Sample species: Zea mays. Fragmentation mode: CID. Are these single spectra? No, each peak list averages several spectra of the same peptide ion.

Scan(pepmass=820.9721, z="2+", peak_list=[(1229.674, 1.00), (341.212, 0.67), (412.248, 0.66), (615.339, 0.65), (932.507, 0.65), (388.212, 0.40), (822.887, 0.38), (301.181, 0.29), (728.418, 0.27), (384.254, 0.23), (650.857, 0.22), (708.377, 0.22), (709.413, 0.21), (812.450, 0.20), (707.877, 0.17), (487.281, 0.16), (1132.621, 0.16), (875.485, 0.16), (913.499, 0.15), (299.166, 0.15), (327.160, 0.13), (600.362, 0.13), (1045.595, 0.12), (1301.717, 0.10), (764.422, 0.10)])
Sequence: LLNAPSLGFGALVSPGK
Match probability: 99%
Modifications: none
Monoisotopic mass: 1639.9297 Da
Peak labels: 299.166 = internal-LNA, 301.181 = y3, 341.212 = b3, 384.254 = a4, 388.212 = y4, 412.248 = b4, 487.281 = y5, 600.362 = y6, 615.339 = y13++, 650.857 = y14++, 707.877 = y15++, 708.377 = y15++ isotope, 709.413 = b7, 728.418 = y8, 764.422 = y16++, 812.450 = p-NH3++, 875.485 = y9, 913.499 = b9, 932.507 = y10, 1045.595 = y11, 1132.621 = y12, 1229.674 = y13